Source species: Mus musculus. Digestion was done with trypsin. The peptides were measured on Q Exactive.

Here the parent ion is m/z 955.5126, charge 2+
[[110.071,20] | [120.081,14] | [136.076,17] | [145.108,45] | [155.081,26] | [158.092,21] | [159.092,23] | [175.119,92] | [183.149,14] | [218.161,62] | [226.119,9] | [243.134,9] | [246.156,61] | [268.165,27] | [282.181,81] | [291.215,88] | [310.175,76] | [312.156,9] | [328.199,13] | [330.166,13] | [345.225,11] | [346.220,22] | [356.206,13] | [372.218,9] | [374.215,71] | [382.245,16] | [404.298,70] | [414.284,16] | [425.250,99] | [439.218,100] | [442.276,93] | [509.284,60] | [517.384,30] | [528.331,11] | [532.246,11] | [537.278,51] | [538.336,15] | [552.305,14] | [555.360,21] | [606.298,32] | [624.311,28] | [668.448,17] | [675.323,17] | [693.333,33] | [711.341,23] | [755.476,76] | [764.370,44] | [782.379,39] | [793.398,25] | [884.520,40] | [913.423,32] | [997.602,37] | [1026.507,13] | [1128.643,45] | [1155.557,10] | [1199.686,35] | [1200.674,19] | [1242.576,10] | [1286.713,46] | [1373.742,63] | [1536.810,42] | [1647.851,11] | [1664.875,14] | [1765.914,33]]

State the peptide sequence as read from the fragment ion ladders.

Precursor at m/z 955.5126 and 2+, hence neutral mass 1909.011 Da.

y-ion ladder, read starting at the C-terminus, from H2O plus a proton (19.018):
y1 175.119: +156.101 = R
y3 345.225: +170.106 = a gap that fits A + V, or G + L/I (order open)
y4 442.276: +97.051 = P
y5 555.360: +113.084 = L/I
y6 668.448: +113.088 = L/I
y7 755.476: +87.028 = S
y8 884.520: +129.044 = E
y9 997.602: +113.082 = L/I
y10 1128.643: +131.041 = M
y11 1199.686: +71.043 = A
y12 1286.713: +87.027 = S
y13 1373.742: +87.029 = S
y14 1536.810: +163.068 = Y
y15 1664.875: +128.065 = Q
What remains between the final y ion and the whole peptide (MH+)? 245.14 = T with the terminal +144.10

b ladder as read from the N-terminus, with a proton (1.007) as the base:
b1 246.156: +245.149 = T with the terminal +144.10
b2 374.215: +128.059 = Q
b3 537.278: +163.063 = Y
b4 624.311: +87.033 = S
b5 711.341: +87.030 = S
b6 782.379: +71.038 = A
b7 913.423: +131.044 = M
b8 1026.507: +113.084 = L/I
b9 1155.557: +129.050 = E
b10 1242.576: +87.019 = S

Partial sequence: (+144.10)-TQYSSAMLESLLP[170.106 Da]R. Any L could be I.

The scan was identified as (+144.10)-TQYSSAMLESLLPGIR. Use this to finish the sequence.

GI weighs 170.106, for the gap of 170.106.
Peptide mass: 1909.010 Da (calculated).

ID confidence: very strong
Annotation: y(1) (175.119), y(3) (345.225), y(4) (442.276), y(5) (555.360), y(6) (668.448), y(7) (755.476), y(8) (884.520), y(9) (997.602), y(10) (1128.643), y(11) (1199.686), y(12) (1286.713), y(13) (1373.742), y(14) (1536.810), y(15) (1664.875), b(1) (246.156), b(2) (374.215), b(3) (537.278), b(4) (624.311), b(5) (711.341), b(6) (782.379), b(7) (913.423), b(8) (1026.507), b(9) (1155.557), b(10) (1242.576), y(1)-NH3 (158.092), y(3)-NH3 (328.199), y(4)-NH3 (425.250), y(5)-NH3 (538.336), y(15)-NH3 (1647.851), b(2)-H2O (356.206), b(4)-H2O (606.298), b(5)-H2O (693.333), b(6)-H2O (764.370), a(1) (218.161), a(2) (346.220), a(3) (509.284), internal-PG (155.081), internal-LE (243.134), internal-LPG (268.165), internal-LES-H2O (312.156), internal-LES (330.166), imm Y (136.076), whole tag (145.108)